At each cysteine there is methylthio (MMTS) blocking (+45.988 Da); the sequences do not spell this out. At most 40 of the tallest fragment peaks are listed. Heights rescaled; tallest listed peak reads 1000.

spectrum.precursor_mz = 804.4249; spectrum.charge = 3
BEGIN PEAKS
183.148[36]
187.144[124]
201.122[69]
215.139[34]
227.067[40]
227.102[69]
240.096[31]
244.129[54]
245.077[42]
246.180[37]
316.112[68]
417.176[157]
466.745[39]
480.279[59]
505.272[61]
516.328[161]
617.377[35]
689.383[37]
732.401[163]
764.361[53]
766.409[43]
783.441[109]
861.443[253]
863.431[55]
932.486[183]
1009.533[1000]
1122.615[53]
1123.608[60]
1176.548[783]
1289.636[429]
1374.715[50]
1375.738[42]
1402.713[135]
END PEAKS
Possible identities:
  RVFITDEAEDLIPEW(kyn)LSFVK (0.90)
Precursor mass error: +4.5 ppm | Intensity explained: 93% | Cleavages seen: 11 of 19 | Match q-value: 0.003
Matched peaks: 246.18 is y2, 480.28 is y4, 783.44 is y6, 1009.53 is y8, 505.27 is y8²⁺, 1122.62 is y9, 516.33 is b4, 617.38 is b5, 732.40 is b6, 861.44 is b7, 932.49 is b8, 466.75 is b8²⁺, 1176.55 is b10, 1289.64 is b11, 1402.71 is b12, 766.41 is y6-NH3, 1374.72 is a12, 187.14 is int(IT-CO), 201.12 is int(LS), 215.14 is int(IT), 227.07 is int(DE-H2O), 227.10 is int(PE), 245.08 is int(DE), 316.11 is int(DEA), 417.18 is int(PEW(kyn)), 764.36 is int(PEW(kyn)LSF)

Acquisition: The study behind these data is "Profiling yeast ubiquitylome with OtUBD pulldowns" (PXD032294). Taxon: Saccharomyces cerevisiae. Experimental condition: material: whole cell lysate, affinity pulldown eluate; medium: YPD; time: mid-exponential phase. The peptides result from digestion with trypsin. Data were collected on Q Exactive.